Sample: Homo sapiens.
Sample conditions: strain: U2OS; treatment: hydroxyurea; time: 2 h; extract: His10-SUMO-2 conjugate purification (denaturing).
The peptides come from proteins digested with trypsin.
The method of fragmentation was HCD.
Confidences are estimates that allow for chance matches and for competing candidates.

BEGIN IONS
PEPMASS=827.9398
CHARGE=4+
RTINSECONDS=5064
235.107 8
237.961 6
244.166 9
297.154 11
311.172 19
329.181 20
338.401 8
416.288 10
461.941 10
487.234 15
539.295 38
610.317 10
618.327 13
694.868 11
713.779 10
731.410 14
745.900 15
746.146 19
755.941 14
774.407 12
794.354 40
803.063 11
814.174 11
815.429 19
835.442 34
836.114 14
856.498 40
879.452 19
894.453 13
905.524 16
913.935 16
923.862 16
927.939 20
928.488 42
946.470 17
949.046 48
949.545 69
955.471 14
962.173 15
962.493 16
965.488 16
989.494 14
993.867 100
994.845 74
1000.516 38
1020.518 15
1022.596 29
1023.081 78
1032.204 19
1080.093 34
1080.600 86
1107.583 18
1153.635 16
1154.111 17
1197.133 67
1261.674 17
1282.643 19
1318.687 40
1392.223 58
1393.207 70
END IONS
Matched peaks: 311.17 = b3-H2O, 329.18 = b3, 416.29 = y4, 755.94 = y13++, 879.45 = y23+++, 905.52 = y16++, 928.49 = y24+++, 949.05 = y17++, 949.55 = y17++ iso1, 993.87 = y26+++, 1022.60 = y18++, 1080.09 = y19++, 1080.60 = y19++ iso1, 1153.64 = y20++, 1197.13 = y21++, 1318.69 = y23++, 1392.22 = y24++
Proposed sequence: TLNPVFDQSFDFSVSLPEVQRRTLDVAVK selected as M+1 (confidence 90%)
Bonds covered: 11 of 28
From protein: Extended synaptotagmin-2 (ESYT2, A0FGR8)
Neutral mass: 3307.730 Da (M+1 peak)
Order not shown by the fragments: T1-N3, P4-V5, D7-Q8, V14-L16, P17-D25, V26-K29